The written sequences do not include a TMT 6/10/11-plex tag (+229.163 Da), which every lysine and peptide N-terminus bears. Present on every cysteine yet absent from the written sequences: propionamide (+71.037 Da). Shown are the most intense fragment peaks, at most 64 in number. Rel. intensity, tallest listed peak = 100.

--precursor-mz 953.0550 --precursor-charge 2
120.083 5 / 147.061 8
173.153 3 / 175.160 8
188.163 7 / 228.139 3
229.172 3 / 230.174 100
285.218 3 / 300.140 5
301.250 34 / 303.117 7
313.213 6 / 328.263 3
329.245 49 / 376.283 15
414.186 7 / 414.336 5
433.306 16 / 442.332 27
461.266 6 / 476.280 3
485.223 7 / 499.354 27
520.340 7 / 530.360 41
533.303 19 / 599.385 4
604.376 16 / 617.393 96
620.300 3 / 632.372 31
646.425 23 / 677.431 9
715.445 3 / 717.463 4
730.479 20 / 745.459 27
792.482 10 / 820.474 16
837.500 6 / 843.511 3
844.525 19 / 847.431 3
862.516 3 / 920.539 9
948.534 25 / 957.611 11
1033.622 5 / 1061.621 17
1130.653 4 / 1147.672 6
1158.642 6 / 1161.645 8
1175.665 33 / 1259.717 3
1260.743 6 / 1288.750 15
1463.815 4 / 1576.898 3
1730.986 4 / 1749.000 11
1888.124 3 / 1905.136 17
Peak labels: 376.283 [y1 +K]; 433.306 [y2 +G]; 520.340 [y3 +S]; 617.393 [y4 +P]; 730.479 [y5 +L]; 844.525 [y6 +N]; 957.611 [y7 +L]; 1259.717 [y9 +CQ]; 1463.815 [y11 +GF]; 1576.898 [y12 +L]; 329.245 [b1 +V]; 442.332 [b2 +L]; 499.354 [b3 +G]; 646.425 [b4 +F]; 820.474 [b5 +C]; 948.534 [b6 +Q]; 1061.621 [b7 +L]; 1175.665 [b8 +N]; 1288.750 [b9 +L]; 599.385 [y4-H2O]; 1158.642 [b8-NH3]; 301.250 [a1]; 414.336 [a2]; 792.482 [a5]; 920.539 [a6]; 1033.622 [a7]; 1147.672 [a8]; 1905.136 [prec]; 228.139 [int(LN)]; 303.117 [int(CQ)]; 120.083 [Imm-F]; 230.174 [tag ion]
Plausible peptides:
#1 VLGFCQLNLPSGK: 0.99
Precursor error: -0.3 ppm | Cleavages seen: 12 of 12 | Measured neutral mass: 1904.095 Da | Order not shown by the fragments: none

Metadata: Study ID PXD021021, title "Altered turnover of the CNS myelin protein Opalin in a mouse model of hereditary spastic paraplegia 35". Species sampled: Mus musculus. Conditions of this sample: material: brain myelin; mixed conditions: wild type and FA2H knockout at 6, 13 and 17 months. Proteolytic enzyme: trypsin. Recorded on LTQ Orbitrap Velos. Where isotope peaks gave a fragment's charge, it was converted to its singly charged m/z.